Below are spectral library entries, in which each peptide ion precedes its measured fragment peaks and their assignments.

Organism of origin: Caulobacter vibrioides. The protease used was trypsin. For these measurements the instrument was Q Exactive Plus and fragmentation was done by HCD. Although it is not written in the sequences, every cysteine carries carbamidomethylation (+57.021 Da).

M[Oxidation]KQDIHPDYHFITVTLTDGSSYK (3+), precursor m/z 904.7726
[212.139, 24] <b2-CH4SO>
[229.037, 18]
[276.138, 23] <b2>
[310.176, 25] <y2>
[541.262, 64] <y5>
[627.283, 21]
[632.300, 21] <b5>
[641.284, 34] <b10++>
[683.325, 18]
[700.823, 23]
[701.330, 25]
[705.367, 18] <b6-CH4SO>
[714.823, 52] <b11++>
[757.341, 34] <y7>
[813.377, 20] <b13-NH3++>
[870.427, 26] <y8>
[871.419, 21] <b14++>
[971.469, 48] <y9>
[972.466, 53] <y17++>
[1070.520, 29] <y10>
[1171.575, 100] <y11>
[1284.670, 68] <y12>
[1431.730, 28] <y13>
Estimated probability: 0.99

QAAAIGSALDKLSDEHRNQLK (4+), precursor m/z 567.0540
[157.134, 37] <AI-CO internal>
[172.108, 19] <a2>
[175.119, 7]
[182.092, 22] <b2-H2O>
[185.129, 9] <AI internal>
[198.087, 18] <GSA-H2O internal>
[200.103, 16] <b2>
[212.102, 7]
[214.118, 6] <AAA internal>
[216.098, 7] <GSA internal>
[226.119, 24]
[230.113, 7]
[240.097, 7]
[241.081, 6]
[244.130, 7] <DK internal>
[254.113, 38] <b3-NH3>
[260.196, 8] <y2>
[271.140, 7] <b3>
[297.156, 24]
[324.166, 23] <b4-H2O>
[325.150, 37] <b4-NH3>
[398.233, 23] <y6++>
[414.246, 100]
[437.249, 7] <b5-H2O>
[456.253, 8]
[462.752, 23] <y7++>
[471.267, 34]
[474.741, 8]
[494.269, 7] <b6-H2O>
[529.271, 18]
[543.300, 8]
[558.756, 42]
[562.798, 30] <parent-NH3++++>
[563.045, 7] <parent-NH3++++ 13C>
[563.783, 15] <y9++>
[569.341, 20]
[581.303, 8] <b7-H2O>
[585.310, 8] <y15+++>
[598.315, 8]
[599.322, 18] <b7>
[604.319, 35] <y16+++>
[611.324, 7] <y10-H2O++>
[620.322, 37] <y10++>
[642.012, 18] <y17+++>
[642.691, 12]
[652.341, 15] <b8-H2O>
[654.434, 7]
[676.344, 14]
[682.422, 32]
[684.369, 30] <y11++>
[703.266, 14]
[741.883, 46] <y12++>
[784.404, 7]
[798.427, 20] <y13++>
[832.924, 16]
[833.940, 8] <y14++>
[834.434, 19]
[877.420, 27]
[877.964, 8]
[896.955, 7] <y16-H2O++>
[905.971, 50] <y16++>
[906.469, 65] <y16++ 13C>
[962.518, 8] <y17++>
[1126.561, 15] <y9>
Estimated probability: 0.99